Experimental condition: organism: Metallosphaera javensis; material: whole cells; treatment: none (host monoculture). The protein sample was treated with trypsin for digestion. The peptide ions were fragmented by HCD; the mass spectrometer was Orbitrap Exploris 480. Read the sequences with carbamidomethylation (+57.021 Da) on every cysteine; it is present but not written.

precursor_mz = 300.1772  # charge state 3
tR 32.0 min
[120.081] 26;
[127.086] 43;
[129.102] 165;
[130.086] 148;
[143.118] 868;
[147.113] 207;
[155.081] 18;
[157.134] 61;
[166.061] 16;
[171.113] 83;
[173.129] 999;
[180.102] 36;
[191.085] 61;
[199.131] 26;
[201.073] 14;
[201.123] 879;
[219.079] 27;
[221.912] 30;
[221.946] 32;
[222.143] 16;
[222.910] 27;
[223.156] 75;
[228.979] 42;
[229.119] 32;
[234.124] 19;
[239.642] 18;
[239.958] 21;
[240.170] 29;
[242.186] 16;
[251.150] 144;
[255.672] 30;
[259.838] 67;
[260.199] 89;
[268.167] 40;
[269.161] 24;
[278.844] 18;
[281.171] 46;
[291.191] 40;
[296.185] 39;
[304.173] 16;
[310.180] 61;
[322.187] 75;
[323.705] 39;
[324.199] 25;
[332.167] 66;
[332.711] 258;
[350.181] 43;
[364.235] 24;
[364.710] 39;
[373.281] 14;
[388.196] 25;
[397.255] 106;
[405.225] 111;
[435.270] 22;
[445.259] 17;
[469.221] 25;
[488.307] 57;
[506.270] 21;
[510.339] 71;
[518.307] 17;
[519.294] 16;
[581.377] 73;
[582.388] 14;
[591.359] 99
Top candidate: GLM[+15.9949]AIHIK
Confidence: 80%
Other possibilities: GIM[+15.9949]ALHIK (prob. 20%)
The I/L forms fit the peaks equally well.
Precursor neutral mass: 897.510 Da
Peak identities for the first candidate: 129.102: y1-H2O | 130.086: y1-NH3 | 143.118: a2 | 147.113: y1 | 171.113: b2 | 199.131: y3²⁺ | 242.186: y2-H2O | 255.672: y4²⁺ | 260.199: y2 | 278.844: prec-CH4SO³⁺ | 281.171: y7³⁺ | 291.191: y5²⁺ | 322.187: int. AIH | 332.711: y6-CH4SO²⁺ | 364.235: int. IHI | 364.710: y6²⁺ | 397.255: y3 | 435.270: int. AIHI | 469.221: int. M[+15.9949]AIH | 510.339: y4 | 581.377: y5